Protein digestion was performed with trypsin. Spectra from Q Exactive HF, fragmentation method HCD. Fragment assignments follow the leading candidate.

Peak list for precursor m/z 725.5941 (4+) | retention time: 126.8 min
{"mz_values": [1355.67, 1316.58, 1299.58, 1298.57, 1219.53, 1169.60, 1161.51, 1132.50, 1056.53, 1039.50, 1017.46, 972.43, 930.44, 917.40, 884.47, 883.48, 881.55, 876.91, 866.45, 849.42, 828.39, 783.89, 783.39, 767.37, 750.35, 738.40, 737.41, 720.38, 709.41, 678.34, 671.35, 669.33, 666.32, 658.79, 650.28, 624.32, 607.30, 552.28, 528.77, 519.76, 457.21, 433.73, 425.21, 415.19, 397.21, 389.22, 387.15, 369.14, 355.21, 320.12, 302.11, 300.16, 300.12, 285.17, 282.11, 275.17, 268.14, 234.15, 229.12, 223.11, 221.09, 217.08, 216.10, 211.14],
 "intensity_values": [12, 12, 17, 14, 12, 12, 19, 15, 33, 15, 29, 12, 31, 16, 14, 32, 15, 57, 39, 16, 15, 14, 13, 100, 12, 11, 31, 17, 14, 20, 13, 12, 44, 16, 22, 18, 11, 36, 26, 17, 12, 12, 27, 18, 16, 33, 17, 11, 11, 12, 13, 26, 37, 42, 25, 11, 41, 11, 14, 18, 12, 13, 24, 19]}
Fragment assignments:
275.17  y2 +QK
389.22  y3 +N
552.28  y4 +Y
666.32  y5 +N
767.37  y6 +T
930.44  y7 +Y
1017.46  y8 +S
1132.50  y9 +D
1219.53  y10 +S
1316.58  y11 +P
658.79  y11++
285.17  b2 +QR
624.32  b6
737.41  b7 +L
866.45  b8 +E
433.73  b8++
1056.53  b9 +W(+3.99)
528.77  b9++
1169.60  b10 +I
1355.67  b12 +GE
678.34  b12++
750.35  y6-NH3
457.21  y7-NH3++
1298.57  y11-H2O
650.28  y11-NH3++
1299.58  y23-NH3++
268.14  b2-NH3
607.30  b6-NH3
720.38  b7-NH3
849.42  b8-NH3
425.21  b8-NH3++
1039.50  b9-NH3
519.76  b9-H2O++
669.33  b12-H2O++
783.39  b14-H2O++
709.41  a7
216.10  int. TN
229.12  int. ID
282.11  int. DPS-H2O
300.12  int. DPS
300.16  int. GLE
302.11  int. EW(+3.99)-H2O
320.12  int. EW(+3.99)
387.15  int. PSDS
415.19  int. GEID
783.89  b14-H2O++ M+1
First choice: QRPGQGLEW(+3.99)IGEIDPSDSYTNYNQK - 0.90
PTMs: oxidation to kynurenine on W9
Molecular formula: C125H187N35O45
Calculated monoisotopic mass: 2898.3420 Da
Explained intensity: 77%
Bond coverage: 17 of 24
Precursor neutral mass: 2898.347 Da
Residues whose order the peaks leave open: Q1-R2, P3-G6, G11-E12, I13-D14, Q24-K25